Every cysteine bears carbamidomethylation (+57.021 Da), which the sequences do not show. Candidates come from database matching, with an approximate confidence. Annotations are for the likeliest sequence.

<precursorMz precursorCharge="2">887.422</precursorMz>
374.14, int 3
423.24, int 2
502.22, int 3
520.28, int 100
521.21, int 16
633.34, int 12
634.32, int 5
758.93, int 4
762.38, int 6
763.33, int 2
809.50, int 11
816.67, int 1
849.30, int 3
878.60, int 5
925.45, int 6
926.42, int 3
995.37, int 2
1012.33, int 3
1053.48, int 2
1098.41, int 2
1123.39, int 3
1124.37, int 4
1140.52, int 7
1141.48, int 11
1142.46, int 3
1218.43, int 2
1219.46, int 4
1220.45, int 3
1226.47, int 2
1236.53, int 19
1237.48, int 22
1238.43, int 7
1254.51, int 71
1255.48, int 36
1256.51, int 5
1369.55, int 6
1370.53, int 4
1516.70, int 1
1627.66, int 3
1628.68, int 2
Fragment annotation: 423.24 y3 | 520.28 y4 | 633.34 y5 | 762.38 y6 | 925.45 y7 | 1053.48 y8 | 1140.52 y9 | 1369.55 y11 | 1516.70 y12 | 758.93 y12^2 | 809.50 y13^2 | 849.30 b8 | 1012.33 b9 | 1141.48 b10 | 1254.51 b11 | 1627.66 b14 | 995.37 b9-NH3 | 1124.37 b10-NH3 | 1236.53 b11-H2O | 1237.48 b11-NH3 | 878.60 precursor-H2O^2 | 521.21 y4+i | 763.33 y6+i | 926.42 y7+i | 1142.46 b10+i | 1370.53 y11+i | 1628.68 b14+i
Proposed sequence: GVTFNDSQYEIPFEK
Reliability: 99%
Next best: none in contention
Chemical formula: C81H116N18O27 | Share of listed intensity explained: 81% | Backbone bonds with an ion: 11 of 14 | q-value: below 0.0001 | Measured neutral mass: 1772.829 Da | Residues the ladder does not order: G1-V2, N5-D6, F13-E14

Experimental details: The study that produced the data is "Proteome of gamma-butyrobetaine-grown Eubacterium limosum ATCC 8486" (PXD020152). Source organism: Eubacterium limosum. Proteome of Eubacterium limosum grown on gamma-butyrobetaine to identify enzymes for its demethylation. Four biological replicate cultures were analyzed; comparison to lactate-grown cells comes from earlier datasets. The proteins were cleaved with trypsin. The instrument was Orbitrap Fusion. The fragment scans are low resolution (about ±0.5 m/z).